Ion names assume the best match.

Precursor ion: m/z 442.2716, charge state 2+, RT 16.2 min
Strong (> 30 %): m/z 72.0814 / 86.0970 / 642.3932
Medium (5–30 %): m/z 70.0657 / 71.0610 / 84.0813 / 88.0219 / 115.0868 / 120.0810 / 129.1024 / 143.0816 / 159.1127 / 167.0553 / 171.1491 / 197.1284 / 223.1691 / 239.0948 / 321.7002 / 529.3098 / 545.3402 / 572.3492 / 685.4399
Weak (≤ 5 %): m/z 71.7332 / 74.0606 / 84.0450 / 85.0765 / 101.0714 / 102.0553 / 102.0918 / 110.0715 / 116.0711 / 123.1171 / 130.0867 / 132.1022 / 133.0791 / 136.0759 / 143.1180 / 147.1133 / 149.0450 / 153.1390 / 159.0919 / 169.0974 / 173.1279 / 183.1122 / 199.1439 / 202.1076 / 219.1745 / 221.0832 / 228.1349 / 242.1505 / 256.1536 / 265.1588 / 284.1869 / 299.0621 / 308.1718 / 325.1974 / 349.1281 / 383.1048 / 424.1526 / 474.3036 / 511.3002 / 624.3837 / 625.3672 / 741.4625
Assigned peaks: 132.1022 (y1 +L), 474.3036 (y4 +RVS), 545.3402 (y5 +A), 642.3932 (y6 +P), 321.7002 (y6^2), 741.4625 (y7 +V), 143.0816 (b2 +AA), 242.1505 (b3 +V), 624.3837 (y6-18), 625.3672 (y6-17), 115.0868 (a2), 169.0974 (int. PA), 197.1284 (int. VP), 325.1974 (int. PAR), 511.3002 (int. PARVS), 70.0657 (P immonium), 72.0814 (V immonium), 86.0970 (L/I immonium)
Best hit: AAVPARVSL, high
Chemical formula: C39H70N12O11 | Calculated monoisotopic mass: 882.5287 Da | Precursor mass error: -0.1 ppm | Cleavages seen: 5 of 8 | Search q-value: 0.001 | Species: Homo sapiens | Observed mass: 882.529 Da

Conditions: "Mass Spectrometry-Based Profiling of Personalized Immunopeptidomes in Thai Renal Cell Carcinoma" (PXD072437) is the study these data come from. organism=Homo sapiens. The sample: material: kidney tumour tissue; clinical group: renal cell carcinoma; extract: HLA class I immunopeptides (W6/32 immunoprecipitation); fraction: 2. Protease treatment was omitted before the peptides were measured. MS used: Q Exactive HF.